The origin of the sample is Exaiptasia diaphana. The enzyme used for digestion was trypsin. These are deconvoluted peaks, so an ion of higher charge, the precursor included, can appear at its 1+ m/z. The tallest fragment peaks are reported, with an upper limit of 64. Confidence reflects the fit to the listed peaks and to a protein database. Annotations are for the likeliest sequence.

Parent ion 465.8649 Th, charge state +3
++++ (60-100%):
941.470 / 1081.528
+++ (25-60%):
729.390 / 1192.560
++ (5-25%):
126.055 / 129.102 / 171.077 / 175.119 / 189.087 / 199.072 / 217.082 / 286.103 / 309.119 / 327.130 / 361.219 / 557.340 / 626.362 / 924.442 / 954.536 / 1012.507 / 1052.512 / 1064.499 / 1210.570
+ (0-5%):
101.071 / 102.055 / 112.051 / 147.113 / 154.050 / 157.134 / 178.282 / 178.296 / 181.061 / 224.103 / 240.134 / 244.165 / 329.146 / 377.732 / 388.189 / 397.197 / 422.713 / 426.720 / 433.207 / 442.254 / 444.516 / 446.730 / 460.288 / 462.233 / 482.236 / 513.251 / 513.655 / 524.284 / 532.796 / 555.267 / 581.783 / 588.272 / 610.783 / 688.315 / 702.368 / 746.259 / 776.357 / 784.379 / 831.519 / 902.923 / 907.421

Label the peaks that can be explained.
175.119 = y1, 729.390 = y5, 422.713 = y6 2+, 941.470 = y7, 1012.507 = y8, 217.082 = b2, 924.442 = y7-NH3, 462.233 = y7-H2O 2+, 1081.528 = y9-H3PO4, 1210.570 = y10-H3PO4, 199.072 = b2-H2O, 286.103 = b3-H3PO4, 189.087 = a2, 433.207 = precursor-H3PO4 3+, 102.055 = imm. E

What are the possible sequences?
SES(ph)APDFNHRR 0.90; alternatively S(ph)ESAPDFNHRR 0.10
The fragments leave the site open.

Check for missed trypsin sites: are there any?
1 missed, following R10.

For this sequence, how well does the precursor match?
The m/z should be 465.8649 in theory, so the error is 0.0 ppm.

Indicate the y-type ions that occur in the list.
y1, y5, y6, y7 and y8.

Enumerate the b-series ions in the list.
b2.